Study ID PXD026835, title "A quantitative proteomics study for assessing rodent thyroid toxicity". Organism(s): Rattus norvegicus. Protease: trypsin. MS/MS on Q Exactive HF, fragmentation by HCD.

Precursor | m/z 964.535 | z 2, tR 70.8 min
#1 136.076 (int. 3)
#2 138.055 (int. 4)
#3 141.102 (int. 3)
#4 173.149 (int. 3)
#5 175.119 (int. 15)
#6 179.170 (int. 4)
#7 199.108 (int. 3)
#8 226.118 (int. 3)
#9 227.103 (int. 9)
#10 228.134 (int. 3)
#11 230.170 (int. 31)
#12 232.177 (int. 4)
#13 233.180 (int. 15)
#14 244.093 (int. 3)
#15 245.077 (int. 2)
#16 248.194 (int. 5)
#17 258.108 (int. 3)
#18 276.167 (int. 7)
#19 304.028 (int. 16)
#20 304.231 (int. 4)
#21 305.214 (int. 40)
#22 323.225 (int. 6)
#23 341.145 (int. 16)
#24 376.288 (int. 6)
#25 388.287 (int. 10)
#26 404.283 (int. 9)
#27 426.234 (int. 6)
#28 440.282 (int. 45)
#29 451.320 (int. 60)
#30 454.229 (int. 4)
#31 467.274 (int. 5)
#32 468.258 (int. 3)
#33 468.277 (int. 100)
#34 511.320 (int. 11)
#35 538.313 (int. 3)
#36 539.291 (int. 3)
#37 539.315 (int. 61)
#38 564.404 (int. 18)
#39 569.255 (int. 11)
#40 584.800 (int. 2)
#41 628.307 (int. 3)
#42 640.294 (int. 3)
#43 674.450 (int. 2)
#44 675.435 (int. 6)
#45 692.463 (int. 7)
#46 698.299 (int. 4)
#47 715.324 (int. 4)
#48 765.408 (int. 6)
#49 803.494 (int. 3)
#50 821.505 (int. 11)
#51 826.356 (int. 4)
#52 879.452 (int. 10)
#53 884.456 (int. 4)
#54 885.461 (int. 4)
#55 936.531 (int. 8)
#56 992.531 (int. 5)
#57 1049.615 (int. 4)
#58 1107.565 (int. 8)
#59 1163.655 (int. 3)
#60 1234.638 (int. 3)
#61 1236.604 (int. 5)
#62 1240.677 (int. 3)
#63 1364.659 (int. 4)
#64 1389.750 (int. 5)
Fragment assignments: 451.320 (y1) | 564.404 (y2) | 692.463 (y3) | 821.505 (y4) | 936.531 (y5) | 1049.615 (y6) | 1163.655 (y7) | 1389.750 (y9) | 468.277 (b1) | 539.315 (b2) | 765.408 (b4) | 879.452 (b5) | 992.531 (b6) | 1107.565 (b7) | 1236.604 (b8) | 1364.659 (b9) | 674.450 (y3-18) | 675.435 (y3-17) | 803.494 (y4-18) | 440.282 (a1) | 511.320 (a2) | 199.108 (int. PE-28) | 227.103 (int. PE) | 228.134 (int. NL) | 244.093 (int. EN) | 245.077 (int. DE) | 258.108 (int. EQ) | 341.145 (int. PEN) | 454.229 (int. PENL) | 569.255 (int. PENLD) | 698.299 (int. PENLDE) | 136.076 (Y immonium) | 305.214 (tag ion)
Best candidate: (+304.21)-YAPENLDEQIK(+304.21)
Assignment confidence: 0.99
Modifications: a TMTpro tag on the N-terminus and a TMTpro tag on K11 | Chemical formula: C74[13C]14H140N16[15N]4O27 | Matched intensity: 71% | Cleavages seen: 9 of 10 | Observed mass: 1927.055 Da | Order not fixed by the main ion series: P3-E4